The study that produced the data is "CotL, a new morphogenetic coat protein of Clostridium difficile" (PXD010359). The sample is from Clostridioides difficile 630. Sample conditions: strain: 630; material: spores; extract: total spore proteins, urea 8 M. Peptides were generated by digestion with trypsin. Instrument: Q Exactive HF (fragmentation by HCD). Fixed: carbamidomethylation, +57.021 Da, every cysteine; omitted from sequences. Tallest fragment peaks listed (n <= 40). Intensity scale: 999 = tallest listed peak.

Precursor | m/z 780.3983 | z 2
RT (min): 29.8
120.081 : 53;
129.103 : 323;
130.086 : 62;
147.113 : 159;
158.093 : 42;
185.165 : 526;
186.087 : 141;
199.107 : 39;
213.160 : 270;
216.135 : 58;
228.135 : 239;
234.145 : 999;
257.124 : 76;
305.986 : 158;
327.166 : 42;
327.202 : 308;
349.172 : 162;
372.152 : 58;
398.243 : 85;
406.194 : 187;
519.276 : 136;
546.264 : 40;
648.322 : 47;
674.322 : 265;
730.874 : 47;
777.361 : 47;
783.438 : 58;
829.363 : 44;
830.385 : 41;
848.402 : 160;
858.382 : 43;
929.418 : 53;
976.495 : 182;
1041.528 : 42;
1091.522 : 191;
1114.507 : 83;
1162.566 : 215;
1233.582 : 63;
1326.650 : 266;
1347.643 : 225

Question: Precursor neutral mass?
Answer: By the relation M = (m/z − 1.00728) × 2, M is 1558.782 Da.

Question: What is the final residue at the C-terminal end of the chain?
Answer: Lysine, K.

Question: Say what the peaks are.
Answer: y(1) +K (147.11), y(2) +S (234.15), y(3) +N(+0.98) (349.17), y(4) +G (406.19), y(5) +L (519.28), y(6) +E (648.32), y(7) +E (777.36), y(8) +A (848.40), y(9) +K (976.50), y(10) +D (1091.52), y(10)++ (546.26), y(11) +A (1162.57), y(12) +A (1233.58), y(13) +N (1347.64), y(13)++ (674.32), y(14)++ +I (730.87), b(2) +VI (213.16), b(3) +N (327.20), b(4) +A (398.24), b(8) (783.44), b(10) +EE (1041.53), b(13) +LGN(+0.98) (1326.65), y(1)-H2O (129.10), y(1)-NH3 (130.09), y(2)-H2O (216.14), y(8)-H2O (830.39), a(2) (185.17), int NA-CO (158.09), int NA (186.09), int IN (228.14), int NAA (257.12), int NAAD (372.15)

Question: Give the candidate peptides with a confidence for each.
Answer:
1. VINAADKAEELGN(+0.98)SK 99%

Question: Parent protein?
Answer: Indole pyruvate ferredoxin/flavodoxin oxidoreductase (iorB, Q181W6), residues 127 to 141.